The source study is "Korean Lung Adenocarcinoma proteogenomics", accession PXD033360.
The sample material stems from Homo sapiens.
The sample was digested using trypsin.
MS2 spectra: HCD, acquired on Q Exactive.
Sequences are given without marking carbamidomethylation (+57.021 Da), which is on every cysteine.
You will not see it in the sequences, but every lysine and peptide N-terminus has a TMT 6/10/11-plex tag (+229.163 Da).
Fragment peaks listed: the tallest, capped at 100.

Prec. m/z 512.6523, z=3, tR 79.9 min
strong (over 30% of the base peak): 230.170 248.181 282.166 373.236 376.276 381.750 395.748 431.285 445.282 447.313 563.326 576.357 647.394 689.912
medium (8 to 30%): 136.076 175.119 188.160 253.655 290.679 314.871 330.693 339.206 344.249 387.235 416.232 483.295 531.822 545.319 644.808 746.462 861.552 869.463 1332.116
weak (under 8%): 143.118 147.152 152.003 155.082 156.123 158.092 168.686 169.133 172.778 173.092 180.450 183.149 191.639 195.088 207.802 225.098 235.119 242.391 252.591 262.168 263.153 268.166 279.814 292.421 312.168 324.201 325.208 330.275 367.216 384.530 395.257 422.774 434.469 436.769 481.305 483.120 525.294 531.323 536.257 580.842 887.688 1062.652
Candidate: RHGPLVAEAK
Assignment confidence: confident
Runners-up: none
Modifications: only the fixed ones; Formula: C63[13C]8H120N18[15N]2O17; Error: +0.1 ppm; Bonds covered: 8 of 9; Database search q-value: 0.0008; Taxon: Homo sapiens; Measured neutral mass: 1534.935 Da; Stretches of unproven order: R1-H2
Peaks accounted for: {"230.170": "intact tag", "647.394": "y4", "376.276": "y1", "395.748": "b5++", "447.313": "y2", "576.357": "y3", "563.326": "b3-NH3", "282.166": "b3-NH3++", "445.282": "b6++", "330.693": "b4-NH3++", "746.462": "y5", "339.206": "b4++", "387.235": "b5-NH3++", "253.655": "b2-NH3++", "545.319": "b8++", "290.679": "b3++", "580.842": "b9++", "324.201": "y4++", "262.168": "b2++", "436.769": "b6-NH3++", "268.166": "int. GPL", "195.088": "int. HG", "155.082": "int. GP"}